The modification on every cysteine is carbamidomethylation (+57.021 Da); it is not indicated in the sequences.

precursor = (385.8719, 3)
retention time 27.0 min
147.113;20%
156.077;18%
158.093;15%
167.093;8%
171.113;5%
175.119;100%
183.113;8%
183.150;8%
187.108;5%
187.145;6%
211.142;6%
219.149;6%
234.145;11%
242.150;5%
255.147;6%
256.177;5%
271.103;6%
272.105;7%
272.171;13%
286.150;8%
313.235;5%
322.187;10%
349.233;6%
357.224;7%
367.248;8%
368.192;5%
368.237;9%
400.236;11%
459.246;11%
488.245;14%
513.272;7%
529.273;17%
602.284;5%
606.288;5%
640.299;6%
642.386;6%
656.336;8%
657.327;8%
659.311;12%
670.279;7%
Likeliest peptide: RVEPSQHFR
Estimated probability: 0.99
Modified residues: none
Share of listed intensity explained: 37%
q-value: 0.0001
Precursor neutral mass: 1154.594 Da
Labelled peaks: 175.119 (y(1)); 158.093 (y(1)-NH3); 459.246 (y(3)); 322.187 (y(2)); 656.336 (y(5)-H2O); 357.224 (a(3)); 368.192 (b(3)-NH3); 256.177 (b(2))

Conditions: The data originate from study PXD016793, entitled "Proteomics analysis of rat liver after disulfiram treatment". Species: Rattus norvegicus. Conditions of this sample: strain: Sprague-Dawley; material: liver; treatment: disulfiram; dose: 100 mg/kg body weight; medium: standard diet; time: 12 weeks. The proteins were cleaved with trypsin. Fragment spectra were generated by HCD and measured on Q Exactive.